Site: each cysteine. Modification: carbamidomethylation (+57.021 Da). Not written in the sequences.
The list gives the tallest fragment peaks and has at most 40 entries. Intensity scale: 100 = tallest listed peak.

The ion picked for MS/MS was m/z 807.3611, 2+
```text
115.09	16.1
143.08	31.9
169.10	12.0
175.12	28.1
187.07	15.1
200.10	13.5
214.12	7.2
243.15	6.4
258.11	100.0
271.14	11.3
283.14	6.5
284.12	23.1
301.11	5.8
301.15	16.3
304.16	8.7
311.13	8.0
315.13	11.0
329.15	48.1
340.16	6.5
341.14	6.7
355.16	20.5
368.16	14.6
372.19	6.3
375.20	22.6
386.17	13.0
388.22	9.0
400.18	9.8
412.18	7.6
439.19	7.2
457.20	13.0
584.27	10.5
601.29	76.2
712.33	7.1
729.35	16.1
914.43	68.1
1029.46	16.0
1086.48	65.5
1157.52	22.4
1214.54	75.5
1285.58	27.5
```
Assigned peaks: a2 = 115.09, b2 = 143.08, y1 = 175.12, int(AD) = 187.07, int(AAG) = 200.10, b3 = 258.11, int(AAGA) = 271.14, int(DGQ) = 301.11, a4 = 301.15, y2 = 304.16, b4-H2O = 311.13, int(DAAG) = 315.13, b4 = 329.15, int(QPE) = 355.16, a5 = 372.19, y3 = 375.20, b5 = 400.18, b6-H2O = 439.19, b6 = 457.20, y5-NH3 = 584.27, y5 = 601.29, y6-NH3 = 712.33, y6 = 729.35, y8 = 914.43, y9 = 1029.46, y10 = 1086.48, y11 = 1157.52, y12 = 1214.54, y13 = 1285.58
Leading candidate: AADAAGAGDGQQPEAER
Posterior probability: 99%
Elemental formula: C63H100N22O28
Calculated monoisotopic mass: 1612.7077 Da
Precursor mass error: -0.1 ppm
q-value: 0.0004
Source protein: Plasminogen activator inhibitor 1 RNA-binding protein (LOC118266810, A0A2H1WD76)
Taxon: Spodoptera frugiperda
Precursor neutral mass: 1612.708 Da

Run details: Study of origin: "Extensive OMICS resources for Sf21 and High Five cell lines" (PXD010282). Species listed for the study: Spodoptera frugiperda and Trichoplusia ni. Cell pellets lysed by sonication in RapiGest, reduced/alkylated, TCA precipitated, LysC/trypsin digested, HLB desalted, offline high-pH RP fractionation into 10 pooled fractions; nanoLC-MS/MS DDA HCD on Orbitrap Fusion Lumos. Sample details: strain: Sf21; material: cells; extract: tryptic peptides, high pH reversed-phase prefractionated; method: MaxQuant Andromeda peak list, HCD FTMS. The protease used was trypsin. Fragments with a clear isotope pattern were recalculated as singly charged ions.